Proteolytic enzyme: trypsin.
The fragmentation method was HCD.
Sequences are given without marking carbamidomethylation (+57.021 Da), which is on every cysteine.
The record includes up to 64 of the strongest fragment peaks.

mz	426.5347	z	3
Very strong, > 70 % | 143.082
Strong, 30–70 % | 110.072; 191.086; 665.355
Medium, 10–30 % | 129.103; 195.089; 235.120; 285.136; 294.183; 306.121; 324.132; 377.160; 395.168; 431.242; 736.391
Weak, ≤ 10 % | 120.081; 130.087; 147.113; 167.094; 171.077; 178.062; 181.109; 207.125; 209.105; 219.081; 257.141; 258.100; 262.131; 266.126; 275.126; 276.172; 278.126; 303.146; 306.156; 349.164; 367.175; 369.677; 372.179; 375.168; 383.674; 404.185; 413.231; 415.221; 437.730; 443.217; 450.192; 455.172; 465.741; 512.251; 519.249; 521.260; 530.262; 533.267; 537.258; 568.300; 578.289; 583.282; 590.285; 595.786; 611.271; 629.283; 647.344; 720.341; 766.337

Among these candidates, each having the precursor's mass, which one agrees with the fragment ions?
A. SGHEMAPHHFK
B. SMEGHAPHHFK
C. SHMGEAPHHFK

B
Number of matched b and y ions: 7 for A, 10 for B and 7 for C.

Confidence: confident, 99%
Fragment assignments: imm(H) at 110.072 | imm(F) at 120.081 | y1-H2O at 129.103 | y1-NH3 at 130.087 | y1 at 147.113 | a2 at 191.086 | b2 at 219.081 | internal-GHA at 266.126 | y2-H2O at 276.172 | y2 at 294.183 | internal-EGH-H2O at 306.121 | internal-HAP at 306.156 | internal-EGH at 324.132 | internal-PHH at 372.179 | internal-EGHA at 395.168 | y3-H2O at 413.231 | y3 at 431.242 | internal-HAPH at 443.217 | internal-MEGH at 455.172 | y8²⁺ at 465.741 | internal-PHHF at 519.249 | y9-H2O²⁺ at 521.260 | y9²⁺ at 530.262 | y4 at 568.300 | y10²⁺ at 595.786 | y5 at 665.355 | y6 at 736.391